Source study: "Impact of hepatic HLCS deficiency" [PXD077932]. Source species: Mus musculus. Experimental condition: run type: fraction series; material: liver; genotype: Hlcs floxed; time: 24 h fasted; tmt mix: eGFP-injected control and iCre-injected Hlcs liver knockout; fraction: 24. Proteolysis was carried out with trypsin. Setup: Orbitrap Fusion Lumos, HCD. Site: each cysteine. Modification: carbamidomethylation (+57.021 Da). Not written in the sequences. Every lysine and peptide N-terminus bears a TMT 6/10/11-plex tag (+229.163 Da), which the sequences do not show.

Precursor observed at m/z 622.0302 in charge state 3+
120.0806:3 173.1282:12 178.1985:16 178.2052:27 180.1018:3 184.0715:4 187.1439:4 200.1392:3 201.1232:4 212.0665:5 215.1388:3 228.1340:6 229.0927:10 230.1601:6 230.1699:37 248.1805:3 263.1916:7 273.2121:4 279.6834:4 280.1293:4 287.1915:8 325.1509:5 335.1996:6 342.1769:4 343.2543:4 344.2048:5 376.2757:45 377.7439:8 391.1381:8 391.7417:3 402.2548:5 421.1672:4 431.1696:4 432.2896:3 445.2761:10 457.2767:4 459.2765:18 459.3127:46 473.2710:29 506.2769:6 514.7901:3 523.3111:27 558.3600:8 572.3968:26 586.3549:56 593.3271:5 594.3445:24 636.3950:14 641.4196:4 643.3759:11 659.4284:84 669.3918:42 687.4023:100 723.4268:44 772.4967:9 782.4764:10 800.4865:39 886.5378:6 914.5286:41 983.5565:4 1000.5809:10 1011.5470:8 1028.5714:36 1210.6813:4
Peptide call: GWLTINNISLM[Oxidation]K
How sure: 99%
Formula: C79[13C]8H144N18[15N]2O22S | Cleavages seen: 11 of 11 | Organism: Mus musculus | Observed mass: 1863.069 Da | Order not fixed by the main ion series: none
Matched peaks:
int. IS-CO: 173.1282
int. LT-CO: 187.1439
int. IN-CO: 200.1392
int. IS: 201.1232
int. LT: 215.1388
int. IN: 228.1340
int. NN: 229.0927
cleaved tag: 230.1699
b1: 287.1915
int. INN: 342.1769
y1: 376.2757
a2: 445.2761
y2-CH4SO: 459.3127
b2: 473.2710
y2: 523.3111
a3: 558.3600
y3-CH4SO: 572.3968
b3: 586.3549
y3: 636.3950
y4-CH4SO: 659.4284
b4-H2O: 669.3918
b4: 687.4023
y4: 723.4268
a5: 772.4967
b5-H2O: 782.4764
b5: 800.4865
a6: 886.5378
b6: 914.5286
a7: 1000.5809
b7-NH3: 1011.5470
b7: 1028.5714
b9-H2O: 1210.6813